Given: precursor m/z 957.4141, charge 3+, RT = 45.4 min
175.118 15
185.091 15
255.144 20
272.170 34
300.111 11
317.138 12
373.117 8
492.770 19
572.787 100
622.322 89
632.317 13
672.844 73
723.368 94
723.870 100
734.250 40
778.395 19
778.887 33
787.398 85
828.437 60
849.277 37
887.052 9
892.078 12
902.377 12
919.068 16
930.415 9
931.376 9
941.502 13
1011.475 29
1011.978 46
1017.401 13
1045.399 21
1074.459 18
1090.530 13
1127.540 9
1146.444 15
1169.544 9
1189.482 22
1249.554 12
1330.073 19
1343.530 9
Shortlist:
1) DPC[Carbamidomethyl]C[Carbamidomethyl]C[Carbamidomethyl]RPVTC[Trioxidation]QTTVC[Carbamidomethyl]RPVTC[Carbamidomethyl]VPR (confidence 90%)
Formula: C111H188N38O39S6
Monoisotopic mass: 2869.2220 Da
Error: -0.5 ppm
Explained intensity: 87%
Order not shown by the fragments: P2-C3, C5-R6, P7-V8, P17-V18, T19-V21
Explained peaks: 175.118 is y1 +R, 272.170 is y2 +P, 632.317 is y5 +TC[Carbamidomethyl]V, 828.437 is y7 +PV, 492.770 is y8++ +R, 572.787 is y9++ +C[Carbamidomethyl], 622.322 is y10++ +V, 672.844 is y11++ +T, 723.368 is y12++ +T, 787.398 is y13++ +Q, 1011.475 is y17++, 1169.544 is y19++ +C[Carbamidomethyl]R, 1249.554 is y20++ +C[Carbamidomethyl], 919.068 is y22+++ +PC[Carbamidomethyl], 373.117 is b3 +DPC[Carbamidomethyl], 849.277 is b6 +C[Carbamidomethyl]C[Carbamidomethyl]R, 1045.399 is b8 +PV, 1146.444 is b9 +T, 255.144 is y2-NH3, 1127.540 is y9-NH3, 778.395 is y13-H2O++, 778.887 is y13-NH3++, 185.091 is a2, 1017.401 is a8, 317.138 is int C[Carbamidomethyl]R, 734.250 is int PC[Carbamidomethyl]C[Carbamidomethyl]C[Carbamidomethyl]R, 723.870 is y12++ isotope, 1011.978 is y17++ isotope

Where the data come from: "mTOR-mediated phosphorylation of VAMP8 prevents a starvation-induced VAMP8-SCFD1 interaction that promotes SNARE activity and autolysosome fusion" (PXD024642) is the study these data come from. Species of origin: Homo sapiens. The protein sample was treated with trypsin for digestion. Fragmentation by HCD; spectra measured on LTQ Orbitrap.